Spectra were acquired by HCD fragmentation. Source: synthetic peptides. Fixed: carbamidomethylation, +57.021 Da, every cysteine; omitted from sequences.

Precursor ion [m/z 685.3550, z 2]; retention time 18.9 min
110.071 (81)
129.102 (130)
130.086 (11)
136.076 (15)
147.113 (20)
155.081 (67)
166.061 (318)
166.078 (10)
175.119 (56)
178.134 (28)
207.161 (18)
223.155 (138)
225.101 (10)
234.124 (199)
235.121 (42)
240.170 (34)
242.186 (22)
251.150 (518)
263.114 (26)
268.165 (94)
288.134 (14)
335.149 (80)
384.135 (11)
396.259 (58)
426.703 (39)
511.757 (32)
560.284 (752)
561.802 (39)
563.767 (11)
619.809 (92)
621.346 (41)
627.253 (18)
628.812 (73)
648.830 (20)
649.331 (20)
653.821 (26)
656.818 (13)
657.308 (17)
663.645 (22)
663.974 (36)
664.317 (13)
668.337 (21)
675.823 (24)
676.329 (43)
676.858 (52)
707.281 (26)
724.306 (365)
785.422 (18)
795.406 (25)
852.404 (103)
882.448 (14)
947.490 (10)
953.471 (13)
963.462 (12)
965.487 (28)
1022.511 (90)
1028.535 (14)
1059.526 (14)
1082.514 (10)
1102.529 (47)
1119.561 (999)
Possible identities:
1. IHPGIKPYECR	99%
PTMs: only the fixed ones
Formula: C61H96N18O16S
Cleavages seen: 9 of 10
Precursor neutral mass: 1368.695 Da
Residues the ladder does not order: Y8-E9
Fragment ions:
* 110.071 = imm(H)
* 136.076 = imm(Y)
* 155.081 = int PG
* 175.119 = y1
* 223.155 = a2
* 235.121 = int HP
* 242.186 = int IK
* 251.150 = b2
* 268.165 = int PGI
* 335.149 = y2
* 396.259 = int PGIK
* 426.703 = y6 2+
* 511.757 = y8 2+
* 560.284 = y9 2+
* 619.809 = y10-H2O 2+
* 627.253 = y4
* 628.812 = y10 2+
* 707.281 = y5-NH3
* 724.306 = y5
* 852.404 = y6
* 965.487 = y7
* 1022.511 = y8
* 1102.529 = y9-NH3
* 1119.561 = y9